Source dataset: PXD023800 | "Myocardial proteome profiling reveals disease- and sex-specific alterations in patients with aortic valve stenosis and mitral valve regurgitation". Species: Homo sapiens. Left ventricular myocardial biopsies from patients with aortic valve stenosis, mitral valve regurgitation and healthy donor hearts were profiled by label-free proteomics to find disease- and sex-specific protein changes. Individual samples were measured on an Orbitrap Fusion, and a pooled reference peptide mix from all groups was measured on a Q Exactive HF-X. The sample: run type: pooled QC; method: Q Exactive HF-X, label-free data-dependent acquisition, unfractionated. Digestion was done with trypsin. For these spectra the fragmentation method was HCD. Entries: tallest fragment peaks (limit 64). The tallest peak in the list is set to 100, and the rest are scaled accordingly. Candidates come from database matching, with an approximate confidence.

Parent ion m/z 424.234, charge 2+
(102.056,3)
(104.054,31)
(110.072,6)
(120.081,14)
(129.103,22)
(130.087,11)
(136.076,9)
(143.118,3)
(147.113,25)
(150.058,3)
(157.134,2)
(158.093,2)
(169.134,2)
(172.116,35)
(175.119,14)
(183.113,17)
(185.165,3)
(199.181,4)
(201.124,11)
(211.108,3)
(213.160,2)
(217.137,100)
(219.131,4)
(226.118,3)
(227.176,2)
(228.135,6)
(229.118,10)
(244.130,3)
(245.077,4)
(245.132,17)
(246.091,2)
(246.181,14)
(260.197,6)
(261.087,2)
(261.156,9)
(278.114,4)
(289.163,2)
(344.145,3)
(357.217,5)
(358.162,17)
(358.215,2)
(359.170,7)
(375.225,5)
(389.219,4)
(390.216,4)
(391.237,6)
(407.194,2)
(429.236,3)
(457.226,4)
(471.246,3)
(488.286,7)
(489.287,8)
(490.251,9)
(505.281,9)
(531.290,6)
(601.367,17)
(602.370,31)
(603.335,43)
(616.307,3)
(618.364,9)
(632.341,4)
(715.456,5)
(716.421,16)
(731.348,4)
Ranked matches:
* MILDEVK - 99%
Modified residues: none
Elemental formula: C37H66N8O12S
Monoisotopic mass: 846.4521 Da
Source protein: Dystrophin (DMD, P11532)
Protein positions: 1476-1482
Organism: Homo sapiens
Matched peaks: 217.137 a(2); 603.335 y(5); 104.054 Imm-M; 147.113 y(1); 129.103 y(1)-H2O; 245.132 b(2); 358.162 int. LDE; 716.421 y(6); 246.181 y(2); 130.087 y(1)-NH3; 201.124 int. LD-CO; 229.118 int. LD; 490.251 y(4); 375.225 y(3); 357.217 y(3)-H2O; 457.226 int. LDEV; 245.077 int. DE; 199.181 int. IL-CO; 102.056 Imm-E; 471.246 int. ILDE; 344.145 int. DEV; 358.215 b(3); 227.176 int. IL